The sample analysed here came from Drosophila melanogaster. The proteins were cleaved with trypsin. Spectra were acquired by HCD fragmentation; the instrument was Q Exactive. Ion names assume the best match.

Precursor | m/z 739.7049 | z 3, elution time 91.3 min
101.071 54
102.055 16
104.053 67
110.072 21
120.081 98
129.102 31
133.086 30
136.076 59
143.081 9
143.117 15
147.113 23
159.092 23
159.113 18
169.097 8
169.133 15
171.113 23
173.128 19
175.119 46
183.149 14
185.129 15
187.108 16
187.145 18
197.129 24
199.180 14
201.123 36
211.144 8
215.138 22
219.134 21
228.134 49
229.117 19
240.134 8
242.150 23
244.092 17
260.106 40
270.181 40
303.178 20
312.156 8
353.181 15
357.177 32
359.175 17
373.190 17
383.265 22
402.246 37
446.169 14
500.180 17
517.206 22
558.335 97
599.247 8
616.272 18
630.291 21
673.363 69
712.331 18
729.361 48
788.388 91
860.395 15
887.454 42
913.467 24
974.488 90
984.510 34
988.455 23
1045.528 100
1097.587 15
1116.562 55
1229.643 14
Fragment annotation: {"y1": 175.119, "y2": 303.178, "y3": 402.246, "y5": 558.335, "y6": 673.363, "y7": 788.388, "y8": 887.454, "y9": 974.488, "y10": 1045.528, "y11": 1116.562, "y12": 1229.643, "b2": 228.134, "b3": 357.177, "b6": 630.291, "b7": 729.361, "b8": 860.395, "b9": 988.455, "b7-NH3": 712.331, "AA internal": 143.081, "AV-CO internal": 143.117, "SV-CO internal": 159.113, "SV-H2O internal": 169.097, "AV internal": 171.113, "LA internal": 185.129, "SV internal": 187.108, "QL internal": 242.150, "NE internal": 244.092, "MQ internal": 260.106, "VMQ internal": 359.175, "MQL internal": 373.190, "NEMA internal": 446.169, "immonium Q": 101.071, "immonium E": 102.055, "immonium M": 104.053}
Peptide matches:
1. INEMAAVMQLAASVDDGVVQR | 99%
Chemical formula: C92H157N27O32S2 | Monoisotopic mass: 2216.0929 Da | Intensity explained: 63% | Backbone bonds with an ion: 16 of 20 | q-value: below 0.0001 | From protein: FGFR1 oncogene partner 2 homolog (Fgop2, Q9VM65) | Residues: 139-159